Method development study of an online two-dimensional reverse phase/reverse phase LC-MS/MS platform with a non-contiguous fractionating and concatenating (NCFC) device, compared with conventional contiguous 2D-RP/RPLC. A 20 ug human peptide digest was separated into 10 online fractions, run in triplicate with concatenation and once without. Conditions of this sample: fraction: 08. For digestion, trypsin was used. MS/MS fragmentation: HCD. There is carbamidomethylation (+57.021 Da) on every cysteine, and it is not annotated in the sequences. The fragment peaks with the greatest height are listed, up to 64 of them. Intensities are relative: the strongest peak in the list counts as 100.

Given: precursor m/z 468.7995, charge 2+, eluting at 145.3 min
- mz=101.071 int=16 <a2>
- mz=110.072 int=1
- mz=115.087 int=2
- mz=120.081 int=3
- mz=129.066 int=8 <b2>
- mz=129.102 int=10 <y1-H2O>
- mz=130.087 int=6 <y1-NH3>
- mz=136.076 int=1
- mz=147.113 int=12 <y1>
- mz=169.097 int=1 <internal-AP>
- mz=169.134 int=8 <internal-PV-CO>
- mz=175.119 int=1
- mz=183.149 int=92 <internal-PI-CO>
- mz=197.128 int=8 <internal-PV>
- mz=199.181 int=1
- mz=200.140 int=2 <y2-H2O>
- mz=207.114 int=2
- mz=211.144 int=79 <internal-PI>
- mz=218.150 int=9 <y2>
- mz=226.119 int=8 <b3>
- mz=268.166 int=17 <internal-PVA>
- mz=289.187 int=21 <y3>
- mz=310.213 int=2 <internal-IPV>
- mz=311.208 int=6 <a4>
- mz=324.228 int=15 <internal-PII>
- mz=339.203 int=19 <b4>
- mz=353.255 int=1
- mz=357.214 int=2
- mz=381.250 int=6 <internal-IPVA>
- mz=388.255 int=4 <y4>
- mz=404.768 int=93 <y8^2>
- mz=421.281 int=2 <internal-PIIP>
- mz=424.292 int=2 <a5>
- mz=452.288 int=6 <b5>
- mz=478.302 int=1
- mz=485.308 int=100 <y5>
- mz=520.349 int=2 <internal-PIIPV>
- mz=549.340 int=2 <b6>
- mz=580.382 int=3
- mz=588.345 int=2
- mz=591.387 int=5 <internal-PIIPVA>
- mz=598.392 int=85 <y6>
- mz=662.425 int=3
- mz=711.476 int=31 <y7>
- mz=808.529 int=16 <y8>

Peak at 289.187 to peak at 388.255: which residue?
The gap amounts to 99.068; the matching residue is valine (V) at residue mass 99.068.

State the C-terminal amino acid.
Lysine, K.

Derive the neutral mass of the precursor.
Neutral mass: 935.584 Da; formula: (m/z − 1.00728) × 2.

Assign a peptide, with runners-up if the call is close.
GAPIIPVAAK
Assignment confidence: confident, 99%

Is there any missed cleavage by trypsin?
There are none.

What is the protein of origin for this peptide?
Selenocysteine-specific elongation factor (EEFSEC, P57772), residues 178 to 187.

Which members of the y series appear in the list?
y1, y2, y3, y4, y5, y6, y7 and y8.